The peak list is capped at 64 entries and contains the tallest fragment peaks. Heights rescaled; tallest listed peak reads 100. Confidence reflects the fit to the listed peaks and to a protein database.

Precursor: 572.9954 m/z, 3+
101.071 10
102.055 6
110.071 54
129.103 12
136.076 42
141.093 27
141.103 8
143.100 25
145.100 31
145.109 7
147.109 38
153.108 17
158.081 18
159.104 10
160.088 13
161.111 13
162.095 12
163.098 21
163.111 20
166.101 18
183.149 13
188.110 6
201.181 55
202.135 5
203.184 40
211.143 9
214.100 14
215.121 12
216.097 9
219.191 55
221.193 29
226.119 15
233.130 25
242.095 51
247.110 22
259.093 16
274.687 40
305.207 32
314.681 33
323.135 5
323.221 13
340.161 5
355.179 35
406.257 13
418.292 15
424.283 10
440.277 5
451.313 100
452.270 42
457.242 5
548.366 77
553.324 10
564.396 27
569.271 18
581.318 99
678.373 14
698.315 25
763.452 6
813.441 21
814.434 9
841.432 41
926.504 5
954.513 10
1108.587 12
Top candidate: (itraq8)-FEPYLTNPK(itraq8)
Confidence: almost certain
Lower-ranked matches: none
Mods: an iTRAQ 8-plex tag on the N-terminus and an iTRAQ 8-plex tag on K9; Formula: C67[13C]14H125N17[15N]2O21; Share of listed intensity explained: 34%; Backbone bonds with an ion: 6 of 8; Residues the ladder does not order: F1-E2, T6-N7
Peaks accounted for: {"y1": 451.31, "b2": 581.32, "y2": 548.37, "immonium Y": 136.08, "b4": 841.43, "y2++": 274.69, "tag ion": 305.21, "a4": 813.44, "b3": 678.37, "a1": 424.28, "a2": 553.32, "b5": 954.51, "immonium E": 102.06, "y4": 763.45}

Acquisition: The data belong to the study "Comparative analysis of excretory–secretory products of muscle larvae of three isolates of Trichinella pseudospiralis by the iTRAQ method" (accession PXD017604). Organism: Trichinella pseudospiralis. Conditions of this sample: material: excretory-secretory products of muscle larvae; time: muscle larva stage; isolates mixed: USA, Australia, Russia (2 channels each). Cleaved with trypsin. Data were collected on Q Exactive.